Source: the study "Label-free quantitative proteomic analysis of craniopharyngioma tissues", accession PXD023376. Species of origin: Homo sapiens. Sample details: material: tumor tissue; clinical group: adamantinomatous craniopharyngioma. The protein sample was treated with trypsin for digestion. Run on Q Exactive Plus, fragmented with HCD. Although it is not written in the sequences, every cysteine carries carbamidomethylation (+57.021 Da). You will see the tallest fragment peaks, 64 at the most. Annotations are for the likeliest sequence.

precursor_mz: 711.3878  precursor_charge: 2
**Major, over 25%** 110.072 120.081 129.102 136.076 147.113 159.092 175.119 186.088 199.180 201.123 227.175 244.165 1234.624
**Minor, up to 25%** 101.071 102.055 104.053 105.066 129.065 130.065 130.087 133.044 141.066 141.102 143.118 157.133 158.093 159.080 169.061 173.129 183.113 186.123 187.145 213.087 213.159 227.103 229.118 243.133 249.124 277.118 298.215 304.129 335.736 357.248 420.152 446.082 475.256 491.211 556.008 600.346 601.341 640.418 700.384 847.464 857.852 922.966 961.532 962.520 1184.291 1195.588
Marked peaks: 147.113 -> y_1, 244.165 -> y_2, 357.248 -> y_3, 700.384 -> y_6, 847.464 -> y_7, 1195.588 -> y_10, 227.175 -> b_2, 298.215 -> b_3, 129.102 -> y_1-H2O, 130.087 -> y_1-NH3, 199.180 -> a_2, 158.093 -> internal AN-CO, 186.088 -> internal AN, 201.123 -> internal EV-CO, 229.118 -> internal EV, 249.124 -> internal FE-CO, 277.118 -> internal FE, 491.211 -> internal FEVD, 102.055 -> E immonium, 120.081 -> F immonium, 136.076 -> Y immonium
Proposed sequence: LLANYFEVDIPK
Estimated confidence: firm, 99%
Alternative assignments: none
Modifications: none
Precursor error: +0.6 ppm
Bonds covered: 7 of 11
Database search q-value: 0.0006
Protein match: Protein argonaute-1 (AGO1, Q9UL18)
Residues: 38-49
Organism: Homo sapiens
Observed mass: 1420.761 Da